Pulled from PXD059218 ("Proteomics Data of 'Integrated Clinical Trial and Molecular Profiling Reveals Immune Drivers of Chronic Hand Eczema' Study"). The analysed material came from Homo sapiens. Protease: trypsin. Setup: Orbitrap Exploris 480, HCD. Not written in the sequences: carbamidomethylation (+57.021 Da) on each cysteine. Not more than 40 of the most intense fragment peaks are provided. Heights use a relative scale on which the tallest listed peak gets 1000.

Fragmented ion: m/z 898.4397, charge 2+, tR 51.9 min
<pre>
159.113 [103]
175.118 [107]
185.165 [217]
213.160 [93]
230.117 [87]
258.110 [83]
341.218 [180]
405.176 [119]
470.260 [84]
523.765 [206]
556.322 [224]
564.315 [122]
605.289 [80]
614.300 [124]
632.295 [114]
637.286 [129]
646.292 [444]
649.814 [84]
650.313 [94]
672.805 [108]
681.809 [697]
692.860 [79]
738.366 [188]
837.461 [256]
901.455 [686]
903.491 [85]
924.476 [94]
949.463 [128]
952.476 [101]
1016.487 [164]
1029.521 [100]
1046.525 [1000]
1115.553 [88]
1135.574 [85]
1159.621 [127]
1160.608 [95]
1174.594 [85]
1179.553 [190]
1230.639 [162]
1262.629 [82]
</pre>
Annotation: y(1) = 175.118 | y(5) = 556.322 | y(8) = 901.455 | y(9) = 1016.487 | y(10) = 1179.553 | b(2) = 213.160 | b(3) = 341.218 | b(4) = 470.260 | y(8)-CH4SO = 837.461 | y(10)-CH4SO = 1115.553 | a(2) = 185.165 | int. QEF = 405.176
Likeliest peptide: IVQEFYDPM(ox)TPVNAR
Reliability: firm, 99%
Monoisotopic mass: 1794.8611 Da | Precursor mass error: +2.1 ppm | Matched intensity: 33% | Bond coverage: 8 of 14 | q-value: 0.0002 | Protein: Claudin-1 (CLDN1, O95832) | Residues whose order the peaks leave open: I1-V2, P8-T10, P11-A14